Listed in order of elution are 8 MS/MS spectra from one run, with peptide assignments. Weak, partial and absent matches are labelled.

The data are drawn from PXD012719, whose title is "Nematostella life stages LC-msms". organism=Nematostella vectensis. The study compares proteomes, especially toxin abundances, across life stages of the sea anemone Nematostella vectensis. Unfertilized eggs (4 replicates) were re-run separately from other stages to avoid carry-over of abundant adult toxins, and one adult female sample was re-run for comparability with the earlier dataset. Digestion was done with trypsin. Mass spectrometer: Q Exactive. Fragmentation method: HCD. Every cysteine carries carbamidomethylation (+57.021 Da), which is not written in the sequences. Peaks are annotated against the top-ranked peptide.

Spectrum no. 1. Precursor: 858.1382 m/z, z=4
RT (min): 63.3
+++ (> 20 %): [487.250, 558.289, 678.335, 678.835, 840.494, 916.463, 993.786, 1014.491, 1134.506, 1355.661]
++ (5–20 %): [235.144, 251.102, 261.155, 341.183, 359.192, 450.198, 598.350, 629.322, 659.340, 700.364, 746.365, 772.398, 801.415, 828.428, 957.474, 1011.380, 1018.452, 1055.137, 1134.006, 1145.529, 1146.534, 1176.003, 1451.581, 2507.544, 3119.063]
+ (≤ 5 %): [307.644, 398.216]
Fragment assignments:
- b2, 251.102
- b4, 450.198
- y5, 659.340
- y6, 746.365
- y8, 916.463
- y26³⁺, 993.786
- y9-NH3, 1014.491
- b18-H2O²⁺, 1018.452
- y20²⁺, 1134.006
- y20²⁺ 13C, 1134.506
- b10-NH3, 1145.529
- b10-NH3 13C, 1146.534
Best candidate: YSQAPTQEEKPADDSYDKSEQDGISPHMFK with an M+1 precursor (0.60); alternatively other (0.40)

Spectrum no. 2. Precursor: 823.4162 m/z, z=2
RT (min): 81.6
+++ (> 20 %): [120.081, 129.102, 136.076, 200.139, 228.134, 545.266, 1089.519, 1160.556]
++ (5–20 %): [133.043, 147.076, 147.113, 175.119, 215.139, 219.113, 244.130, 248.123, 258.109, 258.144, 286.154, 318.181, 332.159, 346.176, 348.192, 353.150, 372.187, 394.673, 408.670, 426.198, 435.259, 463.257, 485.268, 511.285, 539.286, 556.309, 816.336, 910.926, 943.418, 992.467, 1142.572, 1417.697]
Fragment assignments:
- y1-H2O, 129.102
- y1, 147.113
- a2, 200.139
- b2, 228.134
- y2-H2O, 244.130
- int. ISG, 258.144
- b4, 372.187
- b5, 485.268
- b6-NH3, 539.286
- y10²⁺, 545.266
- b6, 556.309
- y9, 992.467
- y10, 1089.519
- y11, 1160.556
- y14, 1417.697
Best candidate: NISGLAPPASTTSWDK with an M+1 precursor (0.90)
Molecular formula: C72H113N19O25 | Organism: Nematostella vectensis | Order taken from the database: N1-I2, S3-G4, P8-D15

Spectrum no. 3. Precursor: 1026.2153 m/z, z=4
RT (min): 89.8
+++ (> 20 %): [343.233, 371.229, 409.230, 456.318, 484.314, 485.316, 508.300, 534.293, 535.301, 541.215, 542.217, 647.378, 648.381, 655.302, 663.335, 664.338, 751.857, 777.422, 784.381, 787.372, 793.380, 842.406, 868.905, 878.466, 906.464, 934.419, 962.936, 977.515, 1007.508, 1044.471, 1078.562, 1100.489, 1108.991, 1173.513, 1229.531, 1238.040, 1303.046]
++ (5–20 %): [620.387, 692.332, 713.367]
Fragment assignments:
- y3, 409.230
- y4, 508.300
- b12²⁺, 692.332
- int. PVKCDI, 713.367
- y12²⁺, 751.857
- b7, 784.381
- y13²⁺, 787.372
- y14²⁺, 868.905
- y15²⁺, 934.419
- y16²⁺, 962.936
- y8, 977.515
- y17²⁺, 1044.471
- y9, 1078.562
- y18²⁺, 1108.991
- y19²⁺, 1173.513
- y20-NH3²⁺, 1229.531
- y20²⁺, 1238.040
Best candidate: VVDDLNQPVKCDIEEEEYGMYACTYTPEKDVPHR with an M+2 precursor (0.90)
Molecular formula: C176H267N45O62S3 | Organism: Nematostella vectensis | Order taken from the database: V1-Q7, P8-D12, I13-E14, C23-Y25, P27-D30, P32-R34

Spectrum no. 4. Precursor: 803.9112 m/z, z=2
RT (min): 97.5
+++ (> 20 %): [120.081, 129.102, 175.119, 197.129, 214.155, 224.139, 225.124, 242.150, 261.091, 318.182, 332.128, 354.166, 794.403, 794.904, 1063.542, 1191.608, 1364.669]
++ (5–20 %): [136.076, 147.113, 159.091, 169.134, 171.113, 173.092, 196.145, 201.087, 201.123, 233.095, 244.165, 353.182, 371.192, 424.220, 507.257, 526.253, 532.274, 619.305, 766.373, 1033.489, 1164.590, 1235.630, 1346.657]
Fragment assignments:
- Imm-F, 120.081
- int. AT, 173.092
- y1, 175.119
- int. EA, 201.087
- int. TV, 201.123
- a2, 214.155
- b2-H2O, 224.139
- b2-NH3, 225.124
- b2, 242.150
- b3-H2O, 353.182
- b3-NH3, 354.166
- b3, 371.192
- b4-H2O, 424.220
- b5-NH3, 526.253
- y4, 532.274
- y5, 619.305
- y6, 766.373
- precursor-H2O²⁺, 794.403
- precursor-NH3²⁺, 794.904
- y9, 1063.542
- y10, 1164.590
- y11, 1235.630
- y12-H2O, 1346.657
- y12, 1364.669
Best candidate: QLEATPTVFSELDR with an M+1 precursor (0.99)
Molecular formula: C70H112N18O25 | Organism: Nematostella vectensis | Order taken from the database: Q1-L2, P6-V8, E11-D13

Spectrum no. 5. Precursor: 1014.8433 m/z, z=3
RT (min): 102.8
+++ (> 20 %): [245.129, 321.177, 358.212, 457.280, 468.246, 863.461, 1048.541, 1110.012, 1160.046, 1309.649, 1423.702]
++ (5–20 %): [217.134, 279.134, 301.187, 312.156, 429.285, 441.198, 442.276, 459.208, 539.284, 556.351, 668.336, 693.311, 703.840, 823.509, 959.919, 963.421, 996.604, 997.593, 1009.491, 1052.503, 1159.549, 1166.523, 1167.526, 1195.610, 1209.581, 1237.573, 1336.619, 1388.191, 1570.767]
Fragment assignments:
- y3, 301.187
- int. LPF, 358.212
- int. PFIV, 457.280
- int. PFIVV, 556.351
- y6, 668.336
- b8, 823.509
- y10, 1052.503
- y20²⁺, 1110.012
- y21²⁺, 1159.549
- y21²⁺ 13C, 1160.046
Best candidate: GPLPFIVVPPGHYCVIENPATDTHEPGK with an M+1 precursor (0.50); alternatively GPLPFIVVPPGHYCVIEN[Deamidated]PATDTHEPGK (0.10); alternatively other (0.40)
Either deamidation, or the instrument picked a heavier isotope.

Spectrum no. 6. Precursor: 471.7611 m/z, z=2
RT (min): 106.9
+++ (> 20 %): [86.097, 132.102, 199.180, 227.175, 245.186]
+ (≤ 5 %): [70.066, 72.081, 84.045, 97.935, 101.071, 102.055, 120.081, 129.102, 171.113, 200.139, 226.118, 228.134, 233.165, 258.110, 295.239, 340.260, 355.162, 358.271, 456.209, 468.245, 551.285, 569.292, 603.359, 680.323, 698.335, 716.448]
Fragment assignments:
- Imm-P, 70.066
- Imm-E-H2O, 84.045
- Imm-L/I, 86.097
- Imm-Q, 101.071
- Imm-E, 102.055
- y1, 132.102
- a2, 171.113
- int. PQ, 226.118
- y2-H2O, 227.175
- y2, 245.186
- int. QE, 258.110
- int. PQE, 355.162
- b4, 456.209
- int. PQEL, 468.245
- b5-H2O, 551.285
- b5, 569.292
- b6-H2O, 680.323
- b6, 698.335
Best candidate: TPQELELL (0.98)
Molecular formula: C42H71N9O15 | Organism: Nematostella vectensis | Order taken from the database: T1-E4

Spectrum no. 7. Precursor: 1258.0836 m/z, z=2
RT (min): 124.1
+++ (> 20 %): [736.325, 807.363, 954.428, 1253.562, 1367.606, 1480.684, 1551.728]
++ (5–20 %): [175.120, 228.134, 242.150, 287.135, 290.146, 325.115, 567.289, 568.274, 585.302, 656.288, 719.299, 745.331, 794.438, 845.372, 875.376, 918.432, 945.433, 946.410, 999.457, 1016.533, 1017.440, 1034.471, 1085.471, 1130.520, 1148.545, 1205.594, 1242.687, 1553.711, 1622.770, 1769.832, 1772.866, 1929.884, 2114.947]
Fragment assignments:
- y1, 175.120
- int. NL, 228.134
- b3, 287.135
- y2, 290.146
- b6-H2O, 567.289
- b6-NH3, 568.274
- b6, 585.302
- y6-NH3, 719.299
- y6, 736.325
- b7, 745.331
- y7, 807.363
- b8-NH3, 875.376
- b9-H2O, 945.433
- b9-NH3, 946.410
- y8, 954.428
- b10-NH3, 1017.440
- b10, 1034.471
- y9, 1085.471
- b11-NH3, 1130.520
- y11, 1253.562
- y12, 1367.606
- y13, 1480.684
- y14, 1551.728
- y15, 1622.770
- y16, 1769.832
- y19, 2114.947
Best candidate: TANLGQCFAAINPAMFAPGYEDR with an M+1 precursor (0.99)
Molecular formula: C110H164N30O34S2 | Organism: Nematostella vectensis | Order taken from the database: T1-N3, G5-Q6, P13-A14, P18-E21

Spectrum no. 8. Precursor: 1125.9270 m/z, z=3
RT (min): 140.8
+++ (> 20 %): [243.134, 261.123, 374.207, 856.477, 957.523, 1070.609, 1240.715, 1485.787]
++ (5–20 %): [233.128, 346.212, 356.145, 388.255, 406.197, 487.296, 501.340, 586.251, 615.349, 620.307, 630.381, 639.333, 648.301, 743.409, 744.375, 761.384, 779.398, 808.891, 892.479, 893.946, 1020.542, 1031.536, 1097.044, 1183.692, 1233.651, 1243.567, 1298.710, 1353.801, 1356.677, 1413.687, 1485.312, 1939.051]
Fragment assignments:
- int. YP-CO, 233.128
- b2, 243.134
- int. YP, 261.123
- int. PEE, 356.145
- int. IYP, 374.207
- y4, 388.255
- b3, 406.197
- y5, 501.340
- int. PVMEE, 586.251
- int. PYILQ, 615.349
- y6, 630.381
- int. PEELGL, 639.333
- b5-H2O, 648.301
- int. PYILQQ, 743.409
- b6-H2O, 761.384
- b6, 779.398
- y8, 856.477
- b7, 892.479
- y9, 957.523
- b8, 1020.542
- y10, 1070.609
- y11, 1183.692
- y12, 1240.715
- y13, 1353.801
- y18, 1939.051
Best candidate: EIYPYILQQCKPVMEELGILTPEELGLAK with an M+1 precursor (0.95)
Molecular formula: C154H248N34O46S2 | Organism: Nematostella vectensis | Order taken from the database: E1-I2, P4-I6, Q9-K11, P12-E16, P22-E23, G26-K29